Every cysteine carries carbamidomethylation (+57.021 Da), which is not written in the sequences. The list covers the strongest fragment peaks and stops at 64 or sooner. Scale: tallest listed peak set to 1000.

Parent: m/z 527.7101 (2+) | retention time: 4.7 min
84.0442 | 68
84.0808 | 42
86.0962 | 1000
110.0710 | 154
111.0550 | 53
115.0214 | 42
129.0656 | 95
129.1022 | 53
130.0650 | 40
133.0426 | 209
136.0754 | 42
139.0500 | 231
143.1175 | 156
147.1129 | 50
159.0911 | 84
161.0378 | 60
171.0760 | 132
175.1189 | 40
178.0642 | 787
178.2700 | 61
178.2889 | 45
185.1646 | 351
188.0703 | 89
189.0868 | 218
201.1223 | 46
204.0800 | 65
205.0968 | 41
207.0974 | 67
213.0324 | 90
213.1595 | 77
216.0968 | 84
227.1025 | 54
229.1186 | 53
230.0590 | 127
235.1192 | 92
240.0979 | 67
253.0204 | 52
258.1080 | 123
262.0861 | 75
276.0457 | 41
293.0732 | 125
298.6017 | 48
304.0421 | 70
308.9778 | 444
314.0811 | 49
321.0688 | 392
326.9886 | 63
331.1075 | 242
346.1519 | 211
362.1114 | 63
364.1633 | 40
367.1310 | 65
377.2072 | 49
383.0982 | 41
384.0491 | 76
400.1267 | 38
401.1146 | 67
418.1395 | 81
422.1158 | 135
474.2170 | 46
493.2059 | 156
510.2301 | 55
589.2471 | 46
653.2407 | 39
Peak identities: none
Call: no confident match

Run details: The specimen is from Homo sapiens. The sample: material: conditioned medium; strain: follower subpopulation. enzyme=trypsin. Mass spectrometer: Thermo Orbitrap Fusion Lumos Tribrid. Fragmentation method: HCD.